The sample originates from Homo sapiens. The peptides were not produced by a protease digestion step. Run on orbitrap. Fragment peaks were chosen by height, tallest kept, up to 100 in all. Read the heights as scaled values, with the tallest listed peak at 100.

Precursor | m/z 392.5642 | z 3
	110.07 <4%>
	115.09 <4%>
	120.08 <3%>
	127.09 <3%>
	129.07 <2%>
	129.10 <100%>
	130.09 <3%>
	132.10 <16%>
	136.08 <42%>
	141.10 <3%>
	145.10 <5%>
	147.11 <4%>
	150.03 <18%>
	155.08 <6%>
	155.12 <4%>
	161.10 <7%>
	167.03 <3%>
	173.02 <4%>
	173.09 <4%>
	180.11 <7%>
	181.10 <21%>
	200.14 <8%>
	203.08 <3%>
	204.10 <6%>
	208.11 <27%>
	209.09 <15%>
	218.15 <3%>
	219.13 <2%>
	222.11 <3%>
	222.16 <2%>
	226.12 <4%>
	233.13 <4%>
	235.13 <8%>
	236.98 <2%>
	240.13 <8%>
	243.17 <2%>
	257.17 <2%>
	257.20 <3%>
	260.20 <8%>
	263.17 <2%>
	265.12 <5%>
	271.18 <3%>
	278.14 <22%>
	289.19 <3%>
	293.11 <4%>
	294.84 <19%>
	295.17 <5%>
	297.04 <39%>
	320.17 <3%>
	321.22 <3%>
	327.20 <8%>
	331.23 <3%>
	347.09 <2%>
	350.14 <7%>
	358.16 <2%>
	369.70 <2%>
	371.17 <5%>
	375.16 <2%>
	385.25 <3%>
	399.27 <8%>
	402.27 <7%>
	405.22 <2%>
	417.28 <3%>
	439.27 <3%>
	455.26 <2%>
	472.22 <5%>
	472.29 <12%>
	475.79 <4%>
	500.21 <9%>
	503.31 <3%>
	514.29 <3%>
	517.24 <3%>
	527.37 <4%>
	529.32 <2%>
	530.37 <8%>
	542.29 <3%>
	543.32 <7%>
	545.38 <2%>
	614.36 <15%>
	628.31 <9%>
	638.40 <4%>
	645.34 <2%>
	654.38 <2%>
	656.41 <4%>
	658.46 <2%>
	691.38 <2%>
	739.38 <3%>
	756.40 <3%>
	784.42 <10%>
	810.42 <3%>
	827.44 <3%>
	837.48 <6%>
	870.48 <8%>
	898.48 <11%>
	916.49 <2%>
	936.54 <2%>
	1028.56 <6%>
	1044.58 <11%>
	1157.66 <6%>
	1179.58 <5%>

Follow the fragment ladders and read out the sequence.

Taking the precursor at m/z 392.5642 with its charge of 3+, we get a neutral mass of 1174.671 Da.

From the C-terminus, the y series, with water plus one proton (19.018) as its origin:
y1 132.10: +113.08 = L/I
y2 260.20: +128.10 = K
y3 331.23: +71.03 = A
y4 402.27: +71.04 = A
y5 530.37: +128.10 = K
y6 658.46: +128.09 = K
From the last y ion to the whole peptide (MH+): 517.22 = a stretch of undetermined residues

b ladder, starting at 1.007 for a proton, read from the N-terminus:
b2 226.12: +225.11 = possibly P + Q (order not shown)
b(n) 916.49: +690.37 = a stretch of undetermined residues
b(n) 1044.58: +128.09 = K
Beyond the last b ion, up to the whole peptide (MH+, less water): 113.09 = L/I

Between the cleavages of b 226.12 and y 658.46, by the precursor mass: 292.11 = possibly E + Y (order not shown)

Putting the steps together: [gap 225.11][gap 292.11]KKAAKL. This is not a full sequence. Mass does not tell L from I, so L stands for either.

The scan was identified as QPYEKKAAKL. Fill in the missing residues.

QP accounts for the 225.11 gap (calc. 225.111).
YE accounts for the 292.11 gap (calc. 292.106).
Total: 1174.671 Da calculated, 1174.671 Da from the precursor.

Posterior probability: 99%
Identified fragments: imm Y at 136.08, b2-H2O at 208.11, y1 at 132.10, b2-NH3 at 209.09, b9 at 1044.58, b8-H2O at 898.48, b5-H2O at 628.31, b4-H2O at 500.21, y2 at 260.20, y5 at 530.37, KKAA internal at 399.27, y4 at 402.27, b3-H2O at 371.17, y8^2+ at 475.79, b2 at 226.12, b6-H2O at 756.40, y3 at 331.23, y4-NH3 at 385.25, KAA internal at 271.18, y6-NH3^2+ at 321.22, b7-H2O at 827.44, b8 at 916.49, y2-NH3 at 243.17, y5-NH3^2+ at 257.17, y6 at 658.46